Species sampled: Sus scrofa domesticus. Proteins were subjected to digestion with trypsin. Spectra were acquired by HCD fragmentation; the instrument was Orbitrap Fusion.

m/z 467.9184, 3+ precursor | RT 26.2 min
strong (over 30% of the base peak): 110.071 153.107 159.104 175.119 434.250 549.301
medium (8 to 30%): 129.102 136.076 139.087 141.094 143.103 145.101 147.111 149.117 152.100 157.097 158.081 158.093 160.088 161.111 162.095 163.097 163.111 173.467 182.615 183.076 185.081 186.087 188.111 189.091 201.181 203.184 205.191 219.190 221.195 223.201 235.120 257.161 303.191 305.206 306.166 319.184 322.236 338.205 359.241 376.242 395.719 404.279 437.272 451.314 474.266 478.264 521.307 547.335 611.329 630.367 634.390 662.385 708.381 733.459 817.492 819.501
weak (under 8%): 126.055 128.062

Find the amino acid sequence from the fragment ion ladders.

The precursor at m/z 467.9184, charge 3+, has a neutral mass of 1400.733 Da.

y ions: C-terminus first, starting mass water plus a proton (19.018):
y1 175.119: +156.101 = R
y3 359.241: +184.122 = a gap that fits A + L/I (order open)
y4 474.266: +115.025 = D
y5 611.329: +137.063 = H
y6 708.381: +97.052 = P
Remainder from the last y ion to MH+: 693.36 = residues not identified by this step

b ions: N-terminus first, starting mass one proton (1.007):
b1 434.250: +433.243 = E with the terminal +304.21
b2 547.335: +113.085 = L/I

From b 547.335, y 708.381 and the neutral mass: 147.03 = M(+15.99)

Partial sequence: [iTRAQ8plex]-ELM[Oxidation]PHD<gap 184.122>R. L is written for L/I.

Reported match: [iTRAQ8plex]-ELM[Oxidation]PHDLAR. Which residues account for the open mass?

LA weighs 184.121, for the gap of 184.122.
The peptide's calculated mass is 1400.739 Da.

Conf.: 0.99
Labelled peaks: [(110.071, "immonium H"), (158.093, "y1-NH3"), (175.119, "y1"), (306.166, "y5²⁺"), (359.241, "y3"), (434.250, "b1"), (474.266, "y4"), (547.335, "b2"), (611.329, "y5"), (708.381, "y6")]